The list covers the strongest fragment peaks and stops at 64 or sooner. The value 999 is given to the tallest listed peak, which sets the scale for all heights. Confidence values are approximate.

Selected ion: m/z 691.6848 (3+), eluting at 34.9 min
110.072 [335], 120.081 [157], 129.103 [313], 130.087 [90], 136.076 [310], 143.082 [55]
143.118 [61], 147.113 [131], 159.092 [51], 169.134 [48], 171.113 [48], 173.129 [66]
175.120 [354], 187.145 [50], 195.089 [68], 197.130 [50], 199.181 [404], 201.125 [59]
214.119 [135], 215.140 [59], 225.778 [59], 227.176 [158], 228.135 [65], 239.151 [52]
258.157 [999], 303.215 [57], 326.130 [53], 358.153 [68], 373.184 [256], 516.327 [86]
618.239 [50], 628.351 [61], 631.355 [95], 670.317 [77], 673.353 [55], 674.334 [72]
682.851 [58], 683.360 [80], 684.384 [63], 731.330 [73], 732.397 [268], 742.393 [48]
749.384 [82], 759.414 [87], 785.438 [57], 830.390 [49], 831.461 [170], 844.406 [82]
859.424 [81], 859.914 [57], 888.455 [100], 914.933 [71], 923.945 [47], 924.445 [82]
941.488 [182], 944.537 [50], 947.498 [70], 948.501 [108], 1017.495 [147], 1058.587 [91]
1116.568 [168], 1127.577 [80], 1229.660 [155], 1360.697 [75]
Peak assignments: y(1) (175.120); y(2) (303.215); y(4) (516.327); y(5) (631.355); y(6) (759.414); y(7) (888.455); y(8) (1017.495); y(9) (1116.568); y(10) (1229.660); y(11) (1360.697); y(12)²⁺ (749.384); y(14)²⁺ (859.424); y(15)²⁺ (923.945); b(2) (227.176); b(7) (844.406); y(6)-NH3 (742.393); y(15)-H2O²⁺ (914.933); a(2) (199.181); internal GHM (326.130); internal YGH (358.153); immonium H (110.072); immonium Y (136.076); y(15)²⁺ M+1 (924.445)
Best hit: LLEYGHMLVQ[Deamidated]EQDNVKR [near certain]
Modifications: deamidation on Q10 | Molecular formula: C90H145N25O29S | Precursor mass error: -1.7 ppm | Cleavages seen: 13 of 16 | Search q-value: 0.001 | Order taken from the database: Y4-G5, N14-V15

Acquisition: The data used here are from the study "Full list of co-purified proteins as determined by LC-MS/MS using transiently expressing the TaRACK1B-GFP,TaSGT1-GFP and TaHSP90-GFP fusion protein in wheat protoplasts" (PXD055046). Species of origin: Triticum aestivum. Experimental condition: material: protoplasts; genotype: transient expression of TaSGT1-GFP; treatment: bait TaSGT1-GFP; time: 16 h after transfection; extract: immunoprecipitation eluate. Proteins were proteolysed with trypsin. The peptide ions were fragmented by HCD.